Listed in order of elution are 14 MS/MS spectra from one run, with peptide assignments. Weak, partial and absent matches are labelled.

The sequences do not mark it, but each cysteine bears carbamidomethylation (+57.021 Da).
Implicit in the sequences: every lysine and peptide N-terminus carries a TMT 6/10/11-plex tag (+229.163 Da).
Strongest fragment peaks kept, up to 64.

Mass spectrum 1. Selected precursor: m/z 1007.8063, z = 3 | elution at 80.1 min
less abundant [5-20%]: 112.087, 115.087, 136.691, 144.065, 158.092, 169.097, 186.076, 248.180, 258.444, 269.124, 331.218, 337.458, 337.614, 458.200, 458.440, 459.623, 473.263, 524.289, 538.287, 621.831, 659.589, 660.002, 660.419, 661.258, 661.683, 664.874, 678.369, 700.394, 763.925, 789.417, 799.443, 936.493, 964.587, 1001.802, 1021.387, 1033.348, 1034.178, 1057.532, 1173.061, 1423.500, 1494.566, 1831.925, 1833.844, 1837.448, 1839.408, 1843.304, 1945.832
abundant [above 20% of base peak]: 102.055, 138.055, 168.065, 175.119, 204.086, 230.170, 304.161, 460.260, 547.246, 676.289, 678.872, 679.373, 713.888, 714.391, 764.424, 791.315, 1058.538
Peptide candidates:
- TELSEREPALAVAGSEEN(deam)DDENEER at M+2 [leaning]
- TELSEREPALAVAGSEENDDENEER at M+3 [doubtful]
The 1 Da shift has two readings: isotope or deamidation.
Protein's organism: Mus musculus
Peak labels (first sequence): 175.119 y1, 304.161 y2, 547.246 y4, 676.289 y5, 791.315 y6, 1423.500 y12, 1945.832 y18, 331.218 b1, 460.260 b2, 789.417 b5, 473.263 b6++, 621.831 b9++, 678.369 b10++, 713.888 b11++, 1057.532 b18++, 158.092 y1-NH3, 102.055 immonium E, 112.087 immonium R-NH3, 230.170 cleaved tag, 678.872 b10++ isotope, 679.373 b10++ 2nd isotope, 714.391 b11++ isotope

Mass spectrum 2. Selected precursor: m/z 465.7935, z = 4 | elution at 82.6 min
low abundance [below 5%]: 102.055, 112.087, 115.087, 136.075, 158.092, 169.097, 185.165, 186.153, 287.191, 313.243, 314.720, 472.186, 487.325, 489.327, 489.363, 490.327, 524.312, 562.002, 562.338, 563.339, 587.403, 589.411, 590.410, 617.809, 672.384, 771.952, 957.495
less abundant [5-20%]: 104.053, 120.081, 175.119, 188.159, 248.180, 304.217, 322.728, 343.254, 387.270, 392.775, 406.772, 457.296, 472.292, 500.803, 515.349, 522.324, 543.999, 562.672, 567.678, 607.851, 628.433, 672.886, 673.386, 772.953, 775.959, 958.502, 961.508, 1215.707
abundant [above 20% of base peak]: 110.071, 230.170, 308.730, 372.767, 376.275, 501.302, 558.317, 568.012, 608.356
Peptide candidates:
- GKPAMGDVLRK at M+1 [confident]
Share of listed intensity explained: 59%
Protein's organism: Mus musculus
Order not fixed by the main ion series: P3-A4, L9-R10
Peak labels: 376.275 y1, 372.767 y4++, 524.312 y7++, 1215.707 y9, 608.356 y9++, 287.191 b1, 322.728 b2++, 406.772 b4++, 472.292 b5++, 500.803 b6++, 558.317 b7++, 607.851 b8++, 515.349 y2-NH3, 628.433 y3-NH3, 314.720 y3-NH3++, 169.097 internal PA, 472.186 internal PAMGD, 104.053 immonium M, 112.087 immonium R-NH3, 230.170 cleaved tag, 501.302 b6++ isotope

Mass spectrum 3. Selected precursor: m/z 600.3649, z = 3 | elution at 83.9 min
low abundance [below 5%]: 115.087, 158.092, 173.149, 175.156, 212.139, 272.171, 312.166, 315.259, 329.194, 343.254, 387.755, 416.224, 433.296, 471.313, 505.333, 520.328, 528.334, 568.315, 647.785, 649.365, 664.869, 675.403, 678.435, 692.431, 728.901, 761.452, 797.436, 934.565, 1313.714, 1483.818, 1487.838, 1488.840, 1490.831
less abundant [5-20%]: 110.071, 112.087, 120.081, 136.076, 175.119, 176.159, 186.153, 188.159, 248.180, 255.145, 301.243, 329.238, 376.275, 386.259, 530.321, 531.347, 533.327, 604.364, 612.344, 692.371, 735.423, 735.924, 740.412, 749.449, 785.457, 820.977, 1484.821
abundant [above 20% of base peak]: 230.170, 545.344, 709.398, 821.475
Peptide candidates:
- VGFAAGKPPVSGPR at M+1 [confident]
Share of listed intensity explained: 55%
Protein's organism: Mus musculus
Order not fixed by the main ion series: G6-K7, P9-V10
Peak labels: 175.119 y1, 272.171 y2, 329.194 y3, 416.224 y4, 612.344 y6, 709.398 y7, 735.423 y13++, 329.238 b1, 386.259 b2, 533.327 b3, 604.364 b4, 675.403 b5, 545.344 b7++, 158.092 y1-NH3, 255.145 y2-NH3, 312.166 y3-NH3, 692.371 y7-NH3, 301.243 a1, 505.333 a3, 112.087 immonium R-NH3, 120.081 immonium F, 230.170 cleaved tag, 735.924 y13++ isotope

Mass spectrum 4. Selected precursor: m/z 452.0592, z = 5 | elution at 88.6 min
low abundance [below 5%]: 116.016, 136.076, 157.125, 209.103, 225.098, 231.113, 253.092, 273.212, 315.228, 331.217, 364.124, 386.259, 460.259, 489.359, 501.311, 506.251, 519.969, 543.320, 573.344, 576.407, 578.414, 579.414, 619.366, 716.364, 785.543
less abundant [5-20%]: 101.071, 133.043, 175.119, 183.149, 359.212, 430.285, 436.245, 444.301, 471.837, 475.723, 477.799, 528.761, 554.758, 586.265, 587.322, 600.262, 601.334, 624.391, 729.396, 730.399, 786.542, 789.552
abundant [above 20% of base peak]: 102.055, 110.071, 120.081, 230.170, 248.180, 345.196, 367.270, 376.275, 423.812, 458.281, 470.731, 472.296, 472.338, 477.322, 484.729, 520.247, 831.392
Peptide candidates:
- DLEEDHACIPIKK at M+1 [confident]
Share of listed intensity explained: 60%
Protein's organism: Mus musculus
Order not fixed by the main ion series: none
Peak labels: 376.275 y1, 367.270 y2++, 423.812 y3++, 472.338 y4++, 315.228 y4+++, 345.196 b1, 458.281 b2, 587.322 b3, 716.364 b4, 831.392 b5, 484.729 b6++, 520.247 b7++, 600.262 b8++, 475.723 b6-H2O++, 430.285 a2, 209.103 internal HA, 225.098 internal DH-CO, 253.092 internal DH, 102.055 immonium E, 110.071 immonium H, 133.043 immonium C(cam), 230.170 cleaved tag

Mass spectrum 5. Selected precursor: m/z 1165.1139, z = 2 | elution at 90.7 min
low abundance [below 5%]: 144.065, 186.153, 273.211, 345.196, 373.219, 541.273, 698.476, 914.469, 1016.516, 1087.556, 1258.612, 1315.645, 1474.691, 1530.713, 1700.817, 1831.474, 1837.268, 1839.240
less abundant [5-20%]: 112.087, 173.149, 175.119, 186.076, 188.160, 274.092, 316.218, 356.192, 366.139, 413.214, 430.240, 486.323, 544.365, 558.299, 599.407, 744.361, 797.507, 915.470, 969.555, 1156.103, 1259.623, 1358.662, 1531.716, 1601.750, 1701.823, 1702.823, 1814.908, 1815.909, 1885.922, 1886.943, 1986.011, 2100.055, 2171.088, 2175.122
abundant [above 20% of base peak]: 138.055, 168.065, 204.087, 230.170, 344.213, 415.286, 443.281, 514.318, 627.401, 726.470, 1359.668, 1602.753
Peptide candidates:
- NVALVAGDTGNATGLGEQGPTR at M+2 [fairly confident]
Share of listed intensity explained: 72%
Order not fixed by the main ion series: G7-D8, T9-T13, G14-L15, G16-E17, P20-T21
Peak labels: 175.119 y1, 373.219 y3, 430.240 y4, 558.299 y5, 744.361 y7, 914.469 y9, 1358.662 y14, 1530.713 y16, 1601.750 y17, 1700.817 y18, 344.213 b1, 443.281 b2, 514.318 b3, 627.401 b4, 726.470 b5, 797.507 b6, 969.555 b8, 356.192 y3-NH3, 413.214 y4-NH3, 541.273 y5-NH3, 316.218 a1, 415.286 a2, 486.323 a3, 599.407 a4, 698.476 a5, 112.087 immonium R-NH3, 230.170 cleaved tag, 915.470 y9 isotope, 1359.668 y14 isotope, 1531.716 y16 isotope, 1602.753 y17 isotope, 1701.823 y18 isotope, 1702.823 y18 2nd isotope

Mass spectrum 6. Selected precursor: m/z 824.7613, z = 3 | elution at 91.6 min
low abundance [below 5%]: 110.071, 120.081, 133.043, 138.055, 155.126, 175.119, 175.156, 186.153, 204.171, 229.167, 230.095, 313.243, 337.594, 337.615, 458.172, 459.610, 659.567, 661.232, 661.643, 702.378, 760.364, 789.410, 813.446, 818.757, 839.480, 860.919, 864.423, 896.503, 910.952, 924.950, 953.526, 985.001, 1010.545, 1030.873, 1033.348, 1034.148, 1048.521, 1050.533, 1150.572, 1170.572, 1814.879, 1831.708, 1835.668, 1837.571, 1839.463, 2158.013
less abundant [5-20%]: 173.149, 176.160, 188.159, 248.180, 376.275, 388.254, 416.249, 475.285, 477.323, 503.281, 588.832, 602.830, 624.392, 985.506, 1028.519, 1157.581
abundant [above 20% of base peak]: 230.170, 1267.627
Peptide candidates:
- WSPCSKPCGGGSQFTK at M+1 [confident]
Share of listed intensity explained: 65%
Protein's organism: Mus musculus
Order not fixed by the main ion series: P3-C4, S5-K6, S12-Q13
Peak labels: 376.275 y1, 477.323 y2, 624.392 y3, 839.480 y5, 896.503 y6, 953.526 y7, 1010.545 y8, 1170.572 y9, 1267.627 y10, 985.001 y14++, 1028.519 y15++, 416.249 b1, 503.281 b2, 760.364 b4, 602.830 b6++, 388.254 a1, 475.285 a2, 818.757 p-NH3+++, 702.378 internal PCSK, 120.081 immonium F, 133.043 immonium C(cam), 230.170 cleaved tag, 985.506 y14++ isotope

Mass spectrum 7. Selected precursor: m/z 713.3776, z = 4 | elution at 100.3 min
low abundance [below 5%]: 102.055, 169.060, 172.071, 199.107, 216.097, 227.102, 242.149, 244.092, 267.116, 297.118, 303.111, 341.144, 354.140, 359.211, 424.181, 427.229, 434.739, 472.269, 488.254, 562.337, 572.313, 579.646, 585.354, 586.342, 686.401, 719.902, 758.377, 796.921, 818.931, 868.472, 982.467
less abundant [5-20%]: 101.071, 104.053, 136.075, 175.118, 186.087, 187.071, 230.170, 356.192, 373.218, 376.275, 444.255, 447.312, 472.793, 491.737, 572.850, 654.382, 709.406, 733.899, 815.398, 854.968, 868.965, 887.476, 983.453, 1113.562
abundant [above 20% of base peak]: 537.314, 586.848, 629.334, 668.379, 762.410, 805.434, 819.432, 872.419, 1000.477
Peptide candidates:
- EEVKEVYMGNVIQGGEGQAPTR at M+1 [confident]
Share of listed intensity explained: 80%
Protein's organism: Mus musculus
Order not fixed by the main ion series: V3-K4, P20-T21
Peak labels: 175.118 y1, 373.218 y3, 444.255 y4, 572.313 y5, 629.334 y6, 758.377 y7, 815.398 y8, 872.419 y9, 1000.477 y10, 1113.562 y11, 359.211 b1, 488.254 b2, 472.793 b4++, 537.314 b5++, 586.848 b6++, 668.379 b7++, 733.899 b8++, 762.410 b9++, 819.432 b10++, 868.965 b11++, 356.192 y3-NH3, 427.229 y4-NH3, 982.467 y10-H2O, 983.453 y10-NH3, 491.737 y10-H2O++, 169.060 internal GE-H2O, 172.071 internal GN, 186.087 internal QG, 187.071 internal GE, 199.107 internal PT, 242.149 internal IQ, 244.092 internal GGE, 303.111 internal MGN, 101.071 immonium Q, 102.055 immonium E, 104.053 immonium M, 136.075 immonium Y, 230.170 cleaved tag

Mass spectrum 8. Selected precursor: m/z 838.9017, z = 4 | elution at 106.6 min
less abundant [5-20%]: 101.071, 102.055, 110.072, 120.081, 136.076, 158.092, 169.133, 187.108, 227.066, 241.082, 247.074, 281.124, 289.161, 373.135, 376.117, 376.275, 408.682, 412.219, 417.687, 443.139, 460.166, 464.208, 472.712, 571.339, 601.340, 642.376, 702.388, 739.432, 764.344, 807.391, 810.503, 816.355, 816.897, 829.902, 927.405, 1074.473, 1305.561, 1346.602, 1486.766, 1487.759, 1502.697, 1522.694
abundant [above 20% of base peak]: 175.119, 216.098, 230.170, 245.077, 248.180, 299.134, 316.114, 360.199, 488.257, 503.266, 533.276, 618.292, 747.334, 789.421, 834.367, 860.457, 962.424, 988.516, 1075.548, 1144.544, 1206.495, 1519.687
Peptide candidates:
- SGEDESQEDVLMDEAPSNLSQASTLQANR at M+2 [fairly confident]
Share of listed intensity explained: 68%
Protein's organism: Mus musculus
Order not fixed by the main ion series: S1-E3, E8-D9, L11-A15, P16-L19
Peak labels: 175.119 y1, 289.161 y2, 360.199 y3, 488.257 y4, 601.340 y5, 702.388 y6, 789.421 y7, 860.457 y8, 988.516 y9, 1075.548 y10, 1486.766 y14, 503.266 b3, 618.292 b4, 747.334 b5, 834.367 b6, 962.424 b7, 1206.495 b9, 1305.561 b10, 158.092 y1-NH3, 816.355 b6-H2O, 216.098 internal SQ, 227.066 internal ED-H2O, 245.077 internal ED, 247.074 internal MD, 281.124 internal PSN-H2O, 299.134 internal PSN, 316.114 internal DEA, 373.135 internal QED, 376.117 internal MDE, 412.219 internal PSNL, 460.166 internal DESQ, 101.071 immonium Q, 102.055 immonium E, 230.170 cleaved tag, 1487.759 y14 isotope

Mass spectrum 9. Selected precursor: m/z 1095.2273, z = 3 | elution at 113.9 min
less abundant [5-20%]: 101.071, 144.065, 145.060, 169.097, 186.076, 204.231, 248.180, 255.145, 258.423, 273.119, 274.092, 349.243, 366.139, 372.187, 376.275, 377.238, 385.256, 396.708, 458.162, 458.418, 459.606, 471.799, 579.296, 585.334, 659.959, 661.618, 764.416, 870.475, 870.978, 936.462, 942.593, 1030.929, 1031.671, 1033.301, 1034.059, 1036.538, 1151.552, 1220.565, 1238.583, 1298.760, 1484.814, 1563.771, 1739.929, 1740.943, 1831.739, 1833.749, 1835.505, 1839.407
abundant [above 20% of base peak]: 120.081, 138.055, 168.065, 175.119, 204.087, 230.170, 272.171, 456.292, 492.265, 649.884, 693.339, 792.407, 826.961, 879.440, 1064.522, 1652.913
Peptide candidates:
- FDSNVSGQSSFGTSPAADNIEKEALPR at M+1 [confident]
Share of listed intensity explained: 64%
Protein's organism: Mus musculus
Order not fixed by the main ion series: F11-T13, P15-A16, A17-D18, N19-E21
Peak labels: 175.119 y1, 272.171 y2, 385.256 y3, 456.292 y4, 585.334 y5, 942.593 y6, 471.799 y6++, 1298.760 y9, 649.884 y9++, 1484.814 y11, 1652.913 y13, 826.961 y13++, 870.475 y14++, 377.238 b1, 492.265 b2, 579.296 b3, 693.339 b4, 792.407 b5, 879.440 b6, 936.462 b7, 1064.522 b8, 1151.552 b9, 1238.583 b10, 255.145 y2-NH3, 1220.565 b10-H2O, 349.243 a1, 764.416 a5, 145.060 internal SG, 169.097 internal PA, 273.119 internal SGQ, 372.187 internal VSGQ, 101.071 immonium Q, 120.081 immonium F, 230.170 cleaved tag, 870.978 y14++ isotope

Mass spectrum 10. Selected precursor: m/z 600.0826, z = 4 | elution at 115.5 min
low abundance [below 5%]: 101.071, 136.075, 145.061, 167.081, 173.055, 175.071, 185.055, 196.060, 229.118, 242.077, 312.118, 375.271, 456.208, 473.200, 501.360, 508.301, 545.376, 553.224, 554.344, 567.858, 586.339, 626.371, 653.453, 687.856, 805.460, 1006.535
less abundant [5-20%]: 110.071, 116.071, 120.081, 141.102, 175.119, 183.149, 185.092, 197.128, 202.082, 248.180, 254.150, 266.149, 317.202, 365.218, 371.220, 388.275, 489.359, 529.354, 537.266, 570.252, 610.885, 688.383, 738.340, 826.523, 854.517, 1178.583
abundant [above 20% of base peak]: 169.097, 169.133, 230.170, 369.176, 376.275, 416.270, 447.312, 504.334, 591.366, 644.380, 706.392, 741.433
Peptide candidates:
- SVIDPIPAPVGDSNVDSGAK at M+1 [confident]
Share of listed intensity explained: 80%
Protein's organism: Mus musculus
Order not fixed by the main ion series: P7-A8, P9-V10, G11-D12, S13-N14
Peak labels: 376.275 y1, 447.312 y2, 504.334 y3, 591.366 y4, 706.392 y5, 805.460 y6, 1006.535 y8, 1178.583 y10, 687.856 y12++, 317.202 b1, 416.270 b2, 529.354 b3, 644.380 b4, 741.433 b5, 854.517 b6, 688.383 y5-H2O, 626.371 b4-H2O, 388.275 a2, 501.360 a3, 826.523 a6, 141.102 internal PA-CO, 145.061 internal SG, 169.097 internal PA, 169.133 internal PV-CO, 173.055 internal GD, 197.128 internal PV, 202.082 internal SN, 229.118 internal ID, 254.150 internal PVG, 266.149 internal PAP, 365.218 internal PAPV, 369.176 internal PVGD, 456.208 internal PVGDS, 537.266 internal PAPVGD, 570.252 internal PVGDSN, 230.170 cleaved tag

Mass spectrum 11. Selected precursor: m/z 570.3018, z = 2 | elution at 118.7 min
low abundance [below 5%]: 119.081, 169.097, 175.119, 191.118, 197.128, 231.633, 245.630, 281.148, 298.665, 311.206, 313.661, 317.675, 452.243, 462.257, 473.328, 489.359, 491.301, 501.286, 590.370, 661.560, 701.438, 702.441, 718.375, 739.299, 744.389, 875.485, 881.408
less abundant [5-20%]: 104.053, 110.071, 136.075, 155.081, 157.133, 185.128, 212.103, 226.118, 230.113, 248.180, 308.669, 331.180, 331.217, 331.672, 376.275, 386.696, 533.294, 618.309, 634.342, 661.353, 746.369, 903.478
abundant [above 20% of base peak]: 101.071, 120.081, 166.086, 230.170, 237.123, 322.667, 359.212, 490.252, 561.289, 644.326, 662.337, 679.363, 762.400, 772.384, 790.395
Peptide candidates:
- EMATQLAF [confident]
Share of listed intensity explained: 74%
Protein's organism: Mus musculus
Order not fixed by the main ion series: none
Peak labels: 166.086 y1, 237.123 y2, 359.212 b1, 490.252 b2, 561.289 b3, 662.337 b4, 790.395 b5, 903.478 b6, 644.326 b4-H2O, 772.384 b5-H2O, 331.217 a1, 462.257 a2, 533.294 a3, 634.342 a4, 762.400 a5, 875.485 a6, 157.133 internal LA-CO, 185.128 internal LA, 212.103 internal TQ-H2O, 230.113 internal TQ, 101.071 immonium Q, 104.053 immonium M, 120.081 immonium F, 230.170 cleaved tag

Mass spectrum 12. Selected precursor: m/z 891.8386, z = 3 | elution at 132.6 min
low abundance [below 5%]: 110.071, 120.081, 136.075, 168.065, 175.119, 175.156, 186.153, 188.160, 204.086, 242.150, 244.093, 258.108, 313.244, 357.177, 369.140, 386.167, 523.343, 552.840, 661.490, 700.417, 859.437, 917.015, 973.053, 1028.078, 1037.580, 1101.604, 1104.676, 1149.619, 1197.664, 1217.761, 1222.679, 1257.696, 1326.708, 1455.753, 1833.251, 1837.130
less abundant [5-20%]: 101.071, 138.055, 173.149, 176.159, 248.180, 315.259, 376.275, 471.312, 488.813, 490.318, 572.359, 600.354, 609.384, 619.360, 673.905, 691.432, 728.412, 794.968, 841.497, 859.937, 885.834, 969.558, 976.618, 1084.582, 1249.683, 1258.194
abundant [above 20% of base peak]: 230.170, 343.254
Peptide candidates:
- LQEQLQDLEELQKENK at M+1 [confident]
Share of listed intensity explained: 73%
Protein's organism: Mus musculus
Order not fixed by the main ion series: none
Peak labels: 376.275 y1, 490.318 y2, 619.360 y3, 976.618 y4, 488.813 y4++, 1104.676 y5, 552.840 y5++, 1217.761 y6, 609.384 y6++, 673.905 y7++, 794.968 y9++, 973.053 y12++, 1101.604 y14++, 343.254 b1, 471.312 b2, 600.354 b3, 728.412 b4, 841.497 b5, 969.558 b6, 1084.582 b7, 1197.664 b8, 1326.708 b9, 1455.753 b10, 1028.078 y13-H2O++, 315.259 a1, 572.359 a3, 700.417 a4, 885.834 p-NH3+++, 242.150 internal QL, 244.093 internal QD, 258.108 internal QE, 357.177 internal LQD, 386.167 internal QEQ, 101.071 immonium Q, 230.170 cleaved tag

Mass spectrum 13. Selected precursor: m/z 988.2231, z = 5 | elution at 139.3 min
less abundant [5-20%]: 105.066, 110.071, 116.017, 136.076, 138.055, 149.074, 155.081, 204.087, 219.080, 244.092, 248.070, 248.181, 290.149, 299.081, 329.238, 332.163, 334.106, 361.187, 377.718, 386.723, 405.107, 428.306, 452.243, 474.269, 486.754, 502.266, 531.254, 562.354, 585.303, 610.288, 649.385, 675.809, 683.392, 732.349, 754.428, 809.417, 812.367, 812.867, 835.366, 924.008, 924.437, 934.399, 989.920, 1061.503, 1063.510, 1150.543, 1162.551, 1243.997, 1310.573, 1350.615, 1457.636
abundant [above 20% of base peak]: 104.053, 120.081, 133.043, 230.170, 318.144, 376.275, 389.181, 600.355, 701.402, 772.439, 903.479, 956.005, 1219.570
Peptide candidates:
- VVGDTAMCSCFP(ox)GYAIMADGVSCEDQDECLMGTHDCSWK at M+3 [leaning]
- VVGDTAMCSCFPGYAIM(ox)ADGVSCEDQDECLMGTHDCSWK at M+3 [doubtful]
Positional isomers that this scan does not fully resolve.
Protein's organism: Mus musculus
Peak labels (first sequence): 376.275 y1, 562.354 y2, 649.385 y3, 809.417 y4, 924.437 y5, 1061.503 y6, 531.254 y6++, 1162.551 y7, 1219.570 y8, 610.288 y8++, 1350.615 y9, 675.809 y9++, 732.349 y10++, 812.367 y11++, 934.399 y13++, 1243.997 y18++, 329.238 b1, 428.306 b2, 600.355 b4, 701.402 b5, 772.439 b6, 903.479 b7, 1063.510 b8, 1150.543 b9, 1310.573 b10, 1457.636 b11, 989.920 y14-NH3++, 683.392 b5-H2O, 754.428 b6-H2O, 244.092 internal DQ, 248.070 internal CS, 318.144 internal FP(ox)G, 405.107 internal CED, 104.053 immonium M, 110.071 immonium H, 120.081 immonium F, 133.043 immonium C(cam), 136.076 immonium Y, 230.170 cleaved tag, 812.867 y11++ isotope

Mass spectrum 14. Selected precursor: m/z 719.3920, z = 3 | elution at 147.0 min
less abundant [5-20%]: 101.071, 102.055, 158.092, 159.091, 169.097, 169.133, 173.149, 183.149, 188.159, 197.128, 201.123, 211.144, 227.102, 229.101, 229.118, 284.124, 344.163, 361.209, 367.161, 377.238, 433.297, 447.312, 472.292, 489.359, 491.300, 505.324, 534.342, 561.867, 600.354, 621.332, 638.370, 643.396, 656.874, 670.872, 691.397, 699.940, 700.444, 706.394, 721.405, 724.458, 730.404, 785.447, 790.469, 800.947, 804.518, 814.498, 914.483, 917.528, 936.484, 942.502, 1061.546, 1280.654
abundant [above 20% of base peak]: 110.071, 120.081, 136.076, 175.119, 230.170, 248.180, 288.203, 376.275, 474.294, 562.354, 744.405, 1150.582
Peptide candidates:
- MLPVDEFLPVM(ox)FDK at M+1 [fairly confident]
- MLPVDEFLP(ox)VMFDK at M+1 [doubtful]
Positional isomers that this scan does not fully resolve.
Share of listed intensity explained: 37%
Protein's organism: Mus musculus
Order not fixed by the main ion series: P3-D5, L8-M11
Peak labels (first sequence): 376.275 y1, 491.300 y2, 638.370 y3, 361.209 b1, 474.294 b2, 785.447 b5, 914.483 b6, 1061.546 b7, 721.405 y4-CH4SO, 917.528 y6-CH4SO, 344.163 internal PVM(ox), 102.055 immonium E, 120.081 immonium F, 230.170 cleaved tag

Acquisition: The sample is from Mus musculus. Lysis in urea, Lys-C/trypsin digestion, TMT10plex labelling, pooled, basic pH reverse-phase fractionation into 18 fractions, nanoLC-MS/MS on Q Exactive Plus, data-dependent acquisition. Proteins were proteolysed with trypsin. Peptides were fragmented with HCD.